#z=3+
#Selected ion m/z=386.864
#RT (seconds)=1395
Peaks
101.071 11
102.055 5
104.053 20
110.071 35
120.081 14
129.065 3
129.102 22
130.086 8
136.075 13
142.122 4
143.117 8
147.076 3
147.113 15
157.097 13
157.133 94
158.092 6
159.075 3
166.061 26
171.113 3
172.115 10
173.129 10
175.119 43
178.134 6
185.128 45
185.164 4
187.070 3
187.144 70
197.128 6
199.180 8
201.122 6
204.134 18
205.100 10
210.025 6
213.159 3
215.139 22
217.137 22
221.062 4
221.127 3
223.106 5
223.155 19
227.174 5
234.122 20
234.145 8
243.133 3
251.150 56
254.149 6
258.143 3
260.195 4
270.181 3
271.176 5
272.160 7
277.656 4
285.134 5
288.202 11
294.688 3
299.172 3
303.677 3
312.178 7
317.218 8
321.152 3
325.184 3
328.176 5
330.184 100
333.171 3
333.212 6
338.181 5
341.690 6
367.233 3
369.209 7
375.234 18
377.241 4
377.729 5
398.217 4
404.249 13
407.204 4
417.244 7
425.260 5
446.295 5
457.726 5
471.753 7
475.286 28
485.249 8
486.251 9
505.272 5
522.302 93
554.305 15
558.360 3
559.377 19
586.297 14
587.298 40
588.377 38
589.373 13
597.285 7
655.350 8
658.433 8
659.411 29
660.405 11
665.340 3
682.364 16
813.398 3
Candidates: {"MLTMQELHR": 0.90}
PTMs: none
Bond coverage: 7 of 8
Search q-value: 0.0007
Termini: one end was not made by the enzyme
Order not shown by the fragments: M1-L2
Peak labels: 175.119: y_1, 110.071: immonium H, 217.137: a_2, 104.053: immonium M, 682.364: y_5, 554.305: y_4, 101.071: immonium Q, 312.178: y_2, 158.092: y_1-NH3, 341.690: y_5++, 425.260: y_3, 505.272: y_8-H2O++, 457.726: y_7++, 102.055: immonium E, 407.204: y_6++, 277.656: y_4++, 813.398: y_6, 333.171: y_5-NH3++, 665.340: y_5-NH3

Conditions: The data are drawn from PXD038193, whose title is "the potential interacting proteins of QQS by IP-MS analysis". Species sampled: Arabidopsis thaliana. Sample conditions: material: anthers; time: flower stage 12-15; genotype: QQS overexpression (35S:QQS-Flag); extract: anti-FLAG immunoprecipitation. For digestion, trypsin was used. Instrument: LTQ; fragmentation: HCD.